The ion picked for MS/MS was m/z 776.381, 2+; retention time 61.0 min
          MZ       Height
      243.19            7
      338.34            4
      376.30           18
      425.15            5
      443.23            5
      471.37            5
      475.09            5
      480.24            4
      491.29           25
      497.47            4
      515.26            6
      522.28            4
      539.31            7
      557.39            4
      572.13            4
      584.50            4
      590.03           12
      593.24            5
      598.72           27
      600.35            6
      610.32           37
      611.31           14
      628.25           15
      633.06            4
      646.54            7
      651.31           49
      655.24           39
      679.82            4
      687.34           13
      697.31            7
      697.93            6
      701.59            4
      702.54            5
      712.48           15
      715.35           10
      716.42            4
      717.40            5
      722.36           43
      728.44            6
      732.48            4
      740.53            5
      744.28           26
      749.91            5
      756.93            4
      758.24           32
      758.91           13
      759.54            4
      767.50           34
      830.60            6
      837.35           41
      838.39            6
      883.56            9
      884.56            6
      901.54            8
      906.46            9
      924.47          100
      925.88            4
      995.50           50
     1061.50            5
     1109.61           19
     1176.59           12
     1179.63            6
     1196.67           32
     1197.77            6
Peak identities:
ion	m/z
y1	376.30
y2	491.29
y3	651.31
y4	722.36
y5	837.35
y6	924.47
y7	995.50
y8	1109.61
y9	1196.67
y9++	598.72
y10++	655.24
b2	243.19
b4	443.23
b5	557.39
b6	628.25
b7	715.35
b9	901.54
b10	1061.50
b11	1176.59
y6-H2O	906.46
y9-H2O++	590.03
b3-H2O	338.34
b5-H2O	539.31
b6-H2O	610.32
b7-H2O	697.31
b9-H2O	883.56
a6	600.35
a7	687.34
parent-H2O++	767.50
b7 isotope	716.42
y5 isotope	838.39
b9-H2O isotope	884.56
y9 isotope	1197.77
Candidates, best first:
  ELISNASDAC[+57.0215]DK[+229.1629], 0.99
Modifications: carbamidomethylation on C10 and a TMT 6/10/11-plex tag on K12
Calculated monoisotopic mass: 1550.7449 Da
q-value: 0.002
Stretches of unproven order: E1-L2

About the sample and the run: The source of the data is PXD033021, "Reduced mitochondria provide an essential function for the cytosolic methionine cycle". In terms of species, the sample is from Paratrimastix pyriformis. Sample details: material: cells; tmt channels: differential centrifugation subcellular fractions (LOPIT). Proteolytic enzyme: trypsin. These are CID spectra acquired on Orbitrap Fusion. Expect fragment mass errors of up to 0.5 m/z.